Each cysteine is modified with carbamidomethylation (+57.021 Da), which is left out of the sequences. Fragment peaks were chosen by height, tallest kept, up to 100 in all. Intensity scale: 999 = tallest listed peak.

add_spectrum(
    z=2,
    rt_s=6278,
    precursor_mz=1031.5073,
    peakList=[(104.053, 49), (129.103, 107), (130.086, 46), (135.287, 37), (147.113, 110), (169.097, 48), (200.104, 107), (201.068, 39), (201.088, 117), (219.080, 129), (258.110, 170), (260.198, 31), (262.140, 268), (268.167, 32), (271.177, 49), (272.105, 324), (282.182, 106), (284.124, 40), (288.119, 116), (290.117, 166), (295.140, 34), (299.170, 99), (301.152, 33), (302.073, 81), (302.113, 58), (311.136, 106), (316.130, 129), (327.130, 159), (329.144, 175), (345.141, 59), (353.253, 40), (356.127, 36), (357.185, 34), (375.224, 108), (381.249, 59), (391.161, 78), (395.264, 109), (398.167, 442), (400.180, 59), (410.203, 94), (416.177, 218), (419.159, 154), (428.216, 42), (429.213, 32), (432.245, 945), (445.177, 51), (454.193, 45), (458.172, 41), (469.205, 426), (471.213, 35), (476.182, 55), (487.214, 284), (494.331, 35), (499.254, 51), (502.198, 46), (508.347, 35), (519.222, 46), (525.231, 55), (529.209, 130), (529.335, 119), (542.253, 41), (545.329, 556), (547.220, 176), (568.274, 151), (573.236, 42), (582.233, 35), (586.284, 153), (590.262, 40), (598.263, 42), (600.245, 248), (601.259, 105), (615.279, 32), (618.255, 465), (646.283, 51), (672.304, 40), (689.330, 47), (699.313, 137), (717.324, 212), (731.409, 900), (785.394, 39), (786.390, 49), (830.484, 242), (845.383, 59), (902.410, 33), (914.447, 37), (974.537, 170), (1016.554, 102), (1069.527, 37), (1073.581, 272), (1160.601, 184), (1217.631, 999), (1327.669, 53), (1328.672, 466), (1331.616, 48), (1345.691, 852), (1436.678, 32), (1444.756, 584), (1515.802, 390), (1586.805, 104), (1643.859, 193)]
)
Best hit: MSAEGAAVQGSGWVWLGLDK - 99%
Modifications: none
Chemical formula: C92H140N24O28S
Monoisotopic mass: 2060.9990 Da
Intensity explained: 71%
Bonds covered: 18 of 19
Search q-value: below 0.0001
Observed mass: 2061.000 Da
Labelled peaks: 104.053 immonium M | 129.103 y1-H2O | 130.086 y1-NH3 | 147.113 y1 | 200.104 internal-GAA | 201.068 b2-H2O | 201.088 internal-AE | 219.080 b2 | 258.110 internal-AEG | 262.140 y2 | 272.105 b3-H2O | 288.119 internal-SAE | 290.117 b3 | 299.170 internal-AVQ | 329.144 internal-AEGA | 345.141 internal-SAEG | 375.224 y3 | 419.159 b4 | 432.245 y4 | 458.172 b5-H2O | 476.182 b5 | 519.222 a6 | 529.209 b6-H2O | 545.329 y5 | 547.220 b6 | 590.262 a7 | 600.245 b7-H2O | 618.255 b7 | 689.330 a8 | 699.313 b8-H2O | 717.324 b8 | 731.409 y6 | 830.484 y7 | 845.383 b9 | 902.410 b10 | 1016.554 y8 | 1073.581 y9 | 1160.601 y10 | 1217.631 y11 | 1327.669 y12-H2O | 1328.672 y12-NH3 | 1331.616 b14 | 1345.691 y12 | 1444.756 y13 | 1515.802 y14 | 1643.859 y16

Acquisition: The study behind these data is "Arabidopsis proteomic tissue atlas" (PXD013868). The sample originates from Arabidopsis thaliana. Sample conditions: strain: Columbia-0; genotype: wild type. Protease for the digest: trypsin. Acquired on Q Exactive HF with HCD.